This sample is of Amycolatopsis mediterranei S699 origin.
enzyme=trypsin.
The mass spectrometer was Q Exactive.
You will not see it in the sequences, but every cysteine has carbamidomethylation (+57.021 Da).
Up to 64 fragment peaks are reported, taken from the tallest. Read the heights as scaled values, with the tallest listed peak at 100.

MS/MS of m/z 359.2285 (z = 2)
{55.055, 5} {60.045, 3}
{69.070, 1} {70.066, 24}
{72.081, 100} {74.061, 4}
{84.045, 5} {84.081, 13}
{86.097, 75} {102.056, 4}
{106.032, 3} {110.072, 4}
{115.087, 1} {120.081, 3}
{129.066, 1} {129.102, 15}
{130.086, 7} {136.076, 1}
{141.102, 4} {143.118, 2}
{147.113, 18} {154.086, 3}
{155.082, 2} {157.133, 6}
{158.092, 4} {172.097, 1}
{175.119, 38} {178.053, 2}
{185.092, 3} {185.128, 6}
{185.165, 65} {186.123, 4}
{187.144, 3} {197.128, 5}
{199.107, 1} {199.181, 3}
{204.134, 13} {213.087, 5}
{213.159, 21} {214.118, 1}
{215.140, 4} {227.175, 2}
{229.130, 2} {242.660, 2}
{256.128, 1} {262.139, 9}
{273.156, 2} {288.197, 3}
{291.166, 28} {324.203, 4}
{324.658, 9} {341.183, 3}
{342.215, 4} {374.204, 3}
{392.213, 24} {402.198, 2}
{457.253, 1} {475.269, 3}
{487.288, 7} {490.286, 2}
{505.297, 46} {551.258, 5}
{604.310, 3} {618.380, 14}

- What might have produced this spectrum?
  1. VLLTSGK (98%)

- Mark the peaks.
  60.045 → imm(S)
72.081 → imm(V)
74.061 → imm(T)
84.081 → imm(K-NH3)
86.097 → imm(L/I)
129.102 → y1-H2O
130.086 → y1-NH3
147.113 → y1
185.165 → a2
186.123 → y2-H2O
187.144 → internal LT-CO
197.128 → internal LT-H2O
199.181 → internal LL-CO
204.134 → y2
213.159 → b2
215.140 → internal LT
227.175 → internal LL
273.156 → y3-H2O
291.166 → y3
374.204 → y4-H2O
392.213 → y4
487.288 → y5-H2O
505.297 → y5
618.380 → y6